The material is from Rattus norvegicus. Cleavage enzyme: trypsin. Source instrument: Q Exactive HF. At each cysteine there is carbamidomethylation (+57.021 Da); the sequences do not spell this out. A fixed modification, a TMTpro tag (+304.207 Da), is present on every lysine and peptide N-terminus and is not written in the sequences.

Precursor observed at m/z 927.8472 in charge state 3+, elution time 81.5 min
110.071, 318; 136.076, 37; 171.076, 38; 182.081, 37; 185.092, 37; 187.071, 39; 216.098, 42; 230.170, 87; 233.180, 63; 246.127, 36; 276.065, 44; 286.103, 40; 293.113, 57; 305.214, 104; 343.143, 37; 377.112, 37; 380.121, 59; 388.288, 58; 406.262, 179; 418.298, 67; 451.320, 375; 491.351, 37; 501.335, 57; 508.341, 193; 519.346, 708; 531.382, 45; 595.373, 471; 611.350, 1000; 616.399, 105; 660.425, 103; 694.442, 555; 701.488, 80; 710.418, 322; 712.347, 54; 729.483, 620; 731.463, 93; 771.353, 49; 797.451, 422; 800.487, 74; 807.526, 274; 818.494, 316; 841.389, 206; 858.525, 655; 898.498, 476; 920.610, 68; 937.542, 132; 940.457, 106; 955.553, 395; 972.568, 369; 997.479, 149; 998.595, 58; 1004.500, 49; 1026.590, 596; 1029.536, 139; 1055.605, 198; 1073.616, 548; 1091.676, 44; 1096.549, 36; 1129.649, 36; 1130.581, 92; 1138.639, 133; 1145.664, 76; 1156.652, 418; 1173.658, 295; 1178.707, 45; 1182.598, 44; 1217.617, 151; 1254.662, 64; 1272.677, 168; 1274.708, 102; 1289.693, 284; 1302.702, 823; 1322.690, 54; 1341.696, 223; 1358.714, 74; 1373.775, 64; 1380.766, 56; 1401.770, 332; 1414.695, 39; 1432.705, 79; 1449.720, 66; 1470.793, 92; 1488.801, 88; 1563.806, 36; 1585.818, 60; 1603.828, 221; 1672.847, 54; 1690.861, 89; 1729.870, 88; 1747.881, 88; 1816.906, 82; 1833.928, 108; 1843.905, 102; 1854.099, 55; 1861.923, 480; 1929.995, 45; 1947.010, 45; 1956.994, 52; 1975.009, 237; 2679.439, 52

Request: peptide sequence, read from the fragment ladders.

With m/z 927.8472 and charge 3+, the precursor has a neutral mass of 2780.520 Da.

y series (read from the C-terminus; start 19.018, water plus a proton):
y1 451.320: +432.302 = K(+304.21)
y2 508.341: +57.021 = G
y3 595.373: +87.032 = S
y4 694.442: +99.069 = V
y5 807.526: +113.084 = L/I
y6 920.610: +113.084 = L/I
y8 1091.676: +171.066 = maybe G + N; order not shown
y9 1178.707: +87.031 = S
y11 1380.766: +202.059 = maybe A + M, or D + S; order not shown
Interval from the last y ion to the full peptide (MH+): 1400.76 = a stretch of undetermined residues

Start at 1.007 (a proton) and follow the b series from the N-terminus:
b1 418.298: +417.291 = L/I with the terminal +304.21
b2 531.382: +113.084 = L/I
b3 660.425: +129.043 = E
b4 731.463: +71.038 = A
b5 818.494: +87.031 = S
b6 955.553: +137.059 = H
b7 1026.590: +71.037 = A
b8 1173.658: +147.068 = F
b9 1302.702: +129.044 = E
b10 1401.770: +99.068 = V
b11 1488.801: +87.031 = S
b12 1603.828: +115.027 = D
b13 1690.861: +87.033 = S
b14 1747.881: +57.020 = G
b15 1861.923: +114.042 = N
b16 1975.009: +113.086 = L/I

The peptide LLEASHAFEVSDSGNLIVSGK is the match, with a theoretical mass of 2780.521 Da. The ladders do not distinguish L from I.

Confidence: very strong, 99%
Peak assignments:
immonium H: 110.071
cleaved tag: 305.214
b1: 418.298
y1: 451.320
y2: 508.341
b2: 531.382
y3: 595.373
b3: 660.425
y4: 694.442
b4: 731.463
b5-H2O: 800.487
y5: 807.526
b5: 818.494
y6: 920.610
b6-H2O: 937.542
b6: 955.553
a7: 998.595
b7: 1026.590
y8: 1091.676
a8: 1145.664
b8: 1173.658
y9: 1178.707
a9: 1274.708
b9: 1302.702
a10: 1373.775
y11: 1380.766
b10: 1401.770
b11-H2O: 1470.793
b11: 1488.801
b12-H2O: 1585.818
b12: 1603.828
b13-H2O: 1672.847
b13: 1690.861
b14-H2O: 1729.870
b14: 1747.881
a15: 1833.928
b15-H2O: 1843.905
b15: 1861.923
y16-NH3: 1947.010
b16-H2O: 1956.994
b16: 1975.009